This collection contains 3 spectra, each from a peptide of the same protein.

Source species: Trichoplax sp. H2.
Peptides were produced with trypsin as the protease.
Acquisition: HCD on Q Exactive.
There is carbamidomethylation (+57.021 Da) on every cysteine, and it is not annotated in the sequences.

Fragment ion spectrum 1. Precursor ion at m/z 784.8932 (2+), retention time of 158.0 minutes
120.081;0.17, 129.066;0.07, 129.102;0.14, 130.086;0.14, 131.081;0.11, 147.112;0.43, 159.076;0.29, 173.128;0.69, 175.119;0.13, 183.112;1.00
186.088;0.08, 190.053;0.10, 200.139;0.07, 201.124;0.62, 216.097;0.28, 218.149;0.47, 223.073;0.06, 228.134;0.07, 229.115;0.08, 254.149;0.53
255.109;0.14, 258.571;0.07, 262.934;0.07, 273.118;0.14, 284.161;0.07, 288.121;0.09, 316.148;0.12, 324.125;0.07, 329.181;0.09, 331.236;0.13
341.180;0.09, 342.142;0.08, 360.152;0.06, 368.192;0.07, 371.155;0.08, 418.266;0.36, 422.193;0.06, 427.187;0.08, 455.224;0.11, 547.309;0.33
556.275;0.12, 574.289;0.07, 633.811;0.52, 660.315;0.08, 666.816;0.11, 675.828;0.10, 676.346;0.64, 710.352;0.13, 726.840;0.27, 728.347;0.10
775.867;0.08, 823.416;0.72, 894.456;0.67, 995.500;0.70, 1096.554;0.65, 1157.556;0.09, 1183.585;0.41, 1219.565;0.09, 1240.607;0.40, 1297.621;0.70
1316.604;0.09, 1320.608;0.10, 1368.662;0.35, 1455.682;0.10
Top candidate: LSAGGSTTAFEESIAK
Assignment confidence: near certain
Also possible: nothing close
Explained peaks: 120.081 is Imm-F, 129.066 is internal AG, 129.102 is y1-18, 130.086 is y1-17, 131.081 is internal SA-28, 147.112 is y1, 159.076 is internal SA, 173.128 is a2, 183.112 is b2-18, 186.088 is internal AGG, 200.139 is y2-18, 201.124 is b2, 216.097 is internal SAG, 218.149 is y2, 254.149 is b3-18, 273.118 is internal SAGG, 329.181 is b4, 331.236 is y3, 368.192 is b5-18, 418.266 is y4, 455.224 is b6-18, 547.309 is y5, 556.275 is b7-18, 574.289 is b7, 675.828 is y14-18^2, 676.346 is y6, 728.347 is y15^2, 823.416 is y7, 894.456 is y8, 995.500 is y9, 1096.554 is y10, 1183.585 is y11, 1240.607 is y12, 1297.621 is y13, 1368.662 is y14, 1455.682 is y15

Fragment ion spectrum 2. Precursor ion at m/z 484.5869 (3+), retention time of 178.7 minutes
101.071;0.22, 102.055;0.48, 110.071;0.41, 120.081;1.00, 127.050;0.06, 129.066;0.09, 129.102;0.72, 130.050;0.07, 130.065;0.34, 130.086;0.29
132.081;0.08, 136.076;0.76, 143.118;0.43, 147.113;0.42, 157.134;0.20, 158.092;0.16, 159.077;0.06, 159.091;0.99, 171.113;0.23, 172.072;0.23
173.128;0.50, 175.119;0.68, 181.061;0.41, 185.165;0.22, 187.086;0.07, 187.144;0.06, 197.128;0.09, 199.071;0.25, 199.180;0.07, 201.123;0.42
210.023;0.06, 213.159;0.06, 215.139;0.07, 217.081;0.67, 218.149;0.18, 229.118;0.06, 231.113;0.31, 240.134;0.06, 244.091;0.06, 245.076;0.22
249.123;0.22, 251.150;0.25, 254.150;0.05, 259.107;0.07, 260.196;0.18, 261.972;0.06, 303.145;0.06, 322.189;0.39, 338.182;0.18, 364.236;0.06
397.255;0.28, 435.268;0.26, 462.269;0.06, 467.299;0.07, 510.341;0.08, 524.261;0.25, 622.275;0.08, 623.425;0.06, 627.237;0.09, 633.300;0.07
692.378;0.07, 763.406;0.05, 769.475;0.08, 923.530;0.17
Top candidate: DENGIGDQLIHIK
Assignment confidence: near certain
Also possible: nothing close
Explained peaks: 101.071 is Imm-Q, 102.055 is Imm-E, 110.071 is Imm-H, 129.102 is y1-18, 130.086 is y1-17, 147.113 is y1, 217.081 is a2, 245.076 is b2, 260.196 is y2, 397.255 is y3, 462.269 is y8^2, 510.341 is y4, 623.425 is y5, 923.530 is y8

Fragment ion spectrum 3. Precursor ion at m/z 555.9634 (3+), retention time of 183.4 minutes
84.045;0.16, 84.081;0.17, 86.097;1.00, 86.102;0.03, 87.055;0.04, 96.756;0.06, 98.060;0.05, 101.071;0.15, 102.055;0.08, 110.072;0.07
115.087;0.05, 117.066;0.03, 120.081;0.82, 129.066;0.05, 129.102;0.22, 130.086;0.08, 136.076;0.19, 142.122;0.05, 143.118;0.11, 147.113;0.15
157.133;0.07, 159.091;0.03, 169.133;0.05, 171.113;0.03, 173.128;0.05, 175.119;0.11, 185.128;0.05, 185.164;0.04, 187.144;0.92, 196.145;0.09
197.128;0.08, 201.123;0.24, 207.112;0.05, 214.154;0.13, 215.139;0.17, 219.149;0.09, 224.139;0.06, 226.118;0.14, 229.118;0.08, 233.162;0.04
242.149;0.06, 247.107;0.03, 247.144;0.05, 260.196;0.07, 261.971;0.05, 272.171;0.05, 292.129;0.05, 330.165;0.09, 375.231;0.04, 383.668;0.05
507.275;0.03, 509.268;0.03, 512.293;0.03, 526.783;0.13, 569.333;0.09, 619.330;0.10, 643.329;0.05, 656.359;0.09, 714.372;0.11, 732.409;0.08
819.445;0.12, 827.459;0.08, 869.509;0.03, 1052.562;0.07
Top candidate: TIDIGNPQLAMHSIR
Assignment confidence: near certain
Also possible: nothing close
Explained peaks: 84.045 is Imm-Q-17, 86.097 is Imm-L/I, 87.055 is Imm-N, 101.071 is Imm-Q, 110.072 is Imm-H, 175.119 is y1, 187.144 is a2, 197.128 is b2-18, 215.139 is b2, 330.165 is b3, 375.231 is y3, 512.293 is y4, 526.783 is y9^2, 643.329 is y5, 714.372 is y6, 827.459 is y7, 1052.562 is y9

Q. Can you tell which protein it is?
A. Aspartyl aminopeptidase (TRIADDRAFT_37272, B3RME0, Trichoplax adhaerens).

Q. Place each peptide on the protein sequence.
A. DENGIGDQLIHIK (135-147), LSAGGSTTAFEESIAK (314-329), TIDIGNPQLAMHSIR (419-433).

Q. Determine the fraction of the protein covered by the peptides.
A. The peptides include 44 of the 466 residues of the protein (9%).